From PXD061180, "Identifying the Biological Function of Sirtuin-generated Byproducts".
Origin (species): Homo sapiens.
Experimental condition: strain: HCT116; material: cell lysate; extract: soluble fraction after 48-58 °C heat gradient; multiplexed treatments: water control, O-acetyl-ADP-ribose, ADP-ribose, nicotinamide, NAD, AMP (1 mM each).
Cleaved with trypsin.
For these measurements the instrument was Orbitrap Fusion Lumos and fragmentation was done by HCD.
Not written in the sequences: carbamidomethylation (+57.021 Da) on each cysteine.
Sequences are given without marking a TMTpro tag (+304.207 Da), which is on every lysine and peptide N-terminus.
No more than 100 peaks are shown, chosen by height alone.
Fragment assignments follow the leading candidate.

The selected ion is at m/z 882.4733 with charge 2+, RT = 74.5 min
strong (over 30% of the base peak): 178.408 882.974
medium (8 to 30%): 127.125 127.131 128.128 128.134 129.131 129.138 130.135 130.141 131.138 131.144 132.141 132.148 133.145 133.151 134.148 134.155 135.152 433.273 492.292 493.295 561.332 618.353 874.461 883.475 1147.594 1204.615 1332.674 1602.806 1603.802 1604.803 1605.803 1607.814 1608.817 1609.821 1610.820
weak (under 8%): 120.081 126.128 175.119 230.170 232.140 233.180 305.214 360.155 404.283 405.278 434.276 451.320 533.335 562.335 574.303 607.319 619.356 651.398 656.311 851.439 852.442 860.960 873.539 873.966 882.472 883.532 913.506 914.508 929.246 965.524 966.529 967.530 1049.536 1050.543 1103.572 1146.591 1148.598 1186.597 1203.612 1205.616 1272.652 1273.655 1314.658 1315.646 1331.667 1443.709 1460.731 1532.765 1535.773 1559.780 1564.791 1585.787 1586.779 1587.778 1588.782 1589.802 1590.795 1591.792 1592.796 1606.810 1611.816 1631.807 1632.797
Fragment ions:
175.12: y1 +R
232.14: y2 +G
492.29: y4 +FL
607.32: y5 +D
851.44: y7 +PF
1049.54: y9 +PT
1146.59: y10 +P
1203.61: y11 +G
1331.67: y12 +Q
433.27: b1 +Q
561.33: b2 +Q
618.35: b3 +G
913.51: b6 +PPT
1272.65: b9 +PFD
1186.60: y11-NH3
1314.66: y12-NH3
405.28: a1
533.34: a2
873.97: precursor-NH3^2
882.47: precursor^2
360.16: int PFD
120.08: immonium F
305.21: cleaved tag
126.13: reporter ion
127.13: reporter ion
127.13: reporter ion
128.13: reporter ion
128.13: reporter ion
129.13: reporter ion
129.14: reporter ion
130.14: reporter ion
130.14: reporter ion
131.14: reporter ion
131.14: reporter ion
132.14: reporter ion
132.15: reporter ion
133.15: reporter ion
133.15: reporter ion
134.15: reporter ion
134.16: reporter ion
135.15: reporter ion
434.28: b1 13C
493.30: y4 13C
562.34: b2 13C
619.36: b3 13C
914.51: b6 13C
Assignment: QQGPPTPFDFLGR
Reliability: 0.99
Mods: only the fixed ones
Precursor error: -0.4 ppm
Protein: RelA-associated inhibitor (PPP1R13L, Q8WUF5)
Residues: 168-180
Organism: Homo sapiens
Observed mass: 1762.932 Da
Order not fixed by the main ion series: P5-T6, P7-F8, F10-L11